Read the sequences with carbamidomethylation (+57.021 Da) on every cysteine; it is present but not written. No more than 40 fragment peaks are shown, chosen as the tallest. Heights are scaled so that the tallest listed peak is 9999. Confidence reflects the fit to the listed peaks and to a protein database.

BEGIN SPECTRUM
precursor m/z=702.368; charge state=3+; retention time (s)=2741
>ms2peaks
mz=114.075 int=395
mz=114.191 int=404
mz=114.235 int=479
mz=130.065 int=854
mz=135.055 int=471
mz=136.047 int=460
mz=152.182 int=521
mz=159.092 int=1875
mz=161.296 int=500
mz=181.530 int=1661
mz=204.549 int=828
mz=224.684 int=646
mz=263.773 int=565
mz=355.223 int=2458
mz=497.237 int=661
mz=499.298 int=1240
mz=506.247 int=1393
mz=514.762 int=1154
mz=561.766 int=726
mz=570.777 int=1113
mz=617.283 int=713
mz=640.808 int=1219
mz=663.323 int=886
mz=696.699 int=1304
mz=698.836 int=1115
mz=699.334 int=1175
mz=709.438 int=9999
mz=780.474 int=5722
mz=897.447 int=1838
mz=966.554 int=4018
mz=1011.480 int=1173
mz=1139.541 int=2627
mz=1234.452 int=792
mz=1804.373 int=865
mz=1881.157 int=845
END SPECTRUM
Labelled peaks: 499.298 y4 | 709.438 y6 +PL | 355.223 y6++ | 780.474 y7 +A | 966.554 y8 +W | 897.447 b8 | 1011.480 b9 +N | 506.247 b9++ | 1139.541 b10 +Q | 663.323 b11++ +W | 698.836 b12++ +A | 497.237 b9-H2O++ | 561.766 b10-NH3++ | 696.699 parent-NH3+++ | 159.092 imm. W | 699.334 b12++ 13C
Assignment: LPREESANNQWAPLNPIR - 0.90
Modifications: none | Theoretical neutral mass: 2104.0814 Da | Share of listed intensity explained: 73% | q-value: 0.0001

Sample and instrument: Organism of origin: Homo sapiens. Experimental condition: strain: HAP1; material: cells; genotype: ADO knockout, transfected with JUNB-FLAG plasmid; health: chronic myelogenous leukemia derived cell line; treatment: non-targeting control siRNA; dose: 25 nM siRNA; medium: IMDM; extract: JUNB-FLAG immunoprecipitation (Flag-Trap), Arg-C digest. Note that the data were acquired on Orbitrap Eclipse with HCD fragmentation.